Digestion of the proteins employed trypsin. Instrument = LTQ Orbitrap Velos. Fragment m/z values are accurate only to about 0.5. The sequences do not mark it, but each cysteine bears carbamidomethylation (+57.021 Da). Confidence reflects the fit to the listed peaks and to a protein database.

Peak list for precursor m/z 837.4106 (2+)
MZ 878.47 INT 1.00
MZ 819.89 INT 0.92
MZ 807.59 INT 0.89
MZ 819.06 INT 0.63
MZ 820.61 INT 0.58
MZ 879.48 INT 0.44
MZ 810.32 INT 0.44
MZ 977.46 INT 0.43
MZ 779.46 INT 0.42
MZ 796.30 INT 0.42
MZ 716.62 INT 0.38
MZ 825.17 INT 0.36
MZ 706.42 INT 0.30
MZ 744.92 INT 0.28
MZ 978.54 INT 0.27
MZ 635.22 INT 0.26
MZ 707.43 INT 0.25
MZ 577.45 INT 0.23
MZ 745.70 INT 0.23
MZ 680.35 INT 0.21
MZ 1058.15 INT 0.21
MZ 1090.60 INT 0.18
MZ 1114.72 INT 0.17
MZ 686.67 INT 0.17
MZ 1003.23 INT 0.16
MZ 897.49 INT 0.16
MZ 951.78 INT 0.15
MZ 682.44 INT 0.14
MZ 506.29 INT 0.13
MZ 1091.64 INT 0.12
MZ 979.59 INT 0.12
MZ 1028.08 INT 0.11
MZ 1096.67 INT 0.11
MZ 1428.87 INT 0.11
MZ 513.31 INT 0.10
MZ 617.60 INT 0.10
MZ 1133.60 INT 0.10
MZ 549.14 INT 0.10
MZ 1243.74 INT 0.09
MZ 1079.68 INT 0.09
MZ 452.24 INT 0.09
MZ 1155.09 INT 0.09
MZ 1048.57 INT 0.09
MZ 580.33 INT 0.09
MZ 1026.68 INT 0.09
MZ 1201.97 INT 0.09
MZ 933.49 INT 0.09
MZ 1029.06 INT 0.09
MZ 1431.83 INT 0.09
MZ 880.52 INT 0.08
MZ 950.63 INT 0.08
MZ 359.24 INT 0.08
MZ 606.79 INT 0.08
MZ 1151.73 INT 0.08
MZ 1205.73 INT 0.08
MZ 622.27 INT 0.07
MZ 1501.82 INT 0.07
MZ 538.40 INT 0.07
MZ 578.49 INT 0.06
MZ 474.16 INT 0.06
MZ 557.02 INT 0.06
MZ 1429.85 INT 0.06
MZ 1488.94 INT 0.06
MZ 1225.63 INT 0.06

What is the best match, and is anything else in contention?
NAGPEDLVATEAM[+15.9949]LAR
Confidence: 0.99

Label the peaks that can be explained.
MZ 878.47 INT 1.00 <y8>
MZ 819.89 INT 0.92 <?>
MZ 807.59 INT 0.89 <y7>
MZ 819.06 INT 0.63 <?>
MZ 820.61 INT 0.58 <?>
MZ 879.48 INT 0.44 <y8 isotope>
MZ 810.32 INT 0.44 <?>
MZ 977.46 INT 0.43 <y9>
MZ 779.46 INT 0.42 <b8-NH3>
MZ 796.30 INT 0.42 <b8>
MZ 716.62 INT 0.38 <y13++>
MZ 825.17 INT 0.36 <?>
MZ 706.42 INT 0.30 <y6>
MZ 744.92 INT 0.28 <y14++>
MZ 978.54 INT 0.27 <y9 isotope>
MZ 635.22 INT 0.26 <?>
MZ 707.43 INT 0.25 <?>
MZ 577.45 INT 0.23 <y5>
MZ 745.70 INT 0.23 <?>
MZ 680.35 INT 0.21 <b7-NH3>
MZ 1058.15 INT 0.21 <?>
MZ 1090.60 INT 0.18 <y10>
MZ 1114.72 INT 0.17 <?>
MZ 686.67 INT 0.17 <?>
MZ 1003.23 INT 0.16 <?>
MZ 897.49 INT 0.16 <?>
MZ 951.78 INT 0.15 <?>
MZ 682.44 INT 0.14 <?>
MZ 506.29 INT 0.13 <y4>
MZ 1091.64 INT 0.12 <y10 isotope>
MZ 979.59 INT 0.12 <?>
MZ 1028.08 INT 0.11 <?>
MZ 1096.67 INT 0.11 <?>
MZ 1428.87 INT 0.11 <b14>
MZ 513.31 INT 0.10 <?>
MZ 617.60 INT 0.10 <?>
MZ 1133.60 INT 0.10 <?>
MZ 549.14 INT 0.10 <?>
MZ 1243.74 INT 0.09 <?>
MZ 1079.68 INT 0.09 <?>
MZ 452.24 INT 0.09 <b5-NH3>
MZ 1155.09 INT 0.09 <?>
MZ 1048.57 INT 0.09 <?>
MZ 580.33 INT 0.09 <?>
MZ 1026.68 INT 0.09 <?>
MZ 1201.97 INT 0.09 <?>
MZ 933.49 INT 0.09 <?>
MZ 1029.06 INT 0.09 <?>
MZ 1431.83 INT 0.09 <y13>
MZ 880.52 INT 0.08 <?>
MZ 950.63 INT 0.08 <b10-H2O>
MZ 359.24 INT 0.08 <y3>
MZ 606.79 INT 0.08 <?>
MZ 1151.73 INT 0.08 <?>
MZ 1205.73 INT 0.08 <y11>
MZ 622.27 INT 0.07 <?>
MZ 1501.82 INT 0.07 <?>
MZ 538.40 INT 0.07 <?>
MZ 578.49 INT 0.06 <y5 isotope>
MZ 474.16 INT 0.06 <?>
MZ 557.02 INT 0.06 <?>
MZ 1429.85 INT 0.06 <b14 isotope>
MZ 1488.94 INT 0.06 <y14>
MZ 1225.63 INT 0.06 <?>

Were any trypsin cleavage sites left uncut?
Count: 0.

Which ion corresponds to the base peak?
It is y8 at m/z 878.47: the last 8 residues (ATEAMLAR), charge 1+.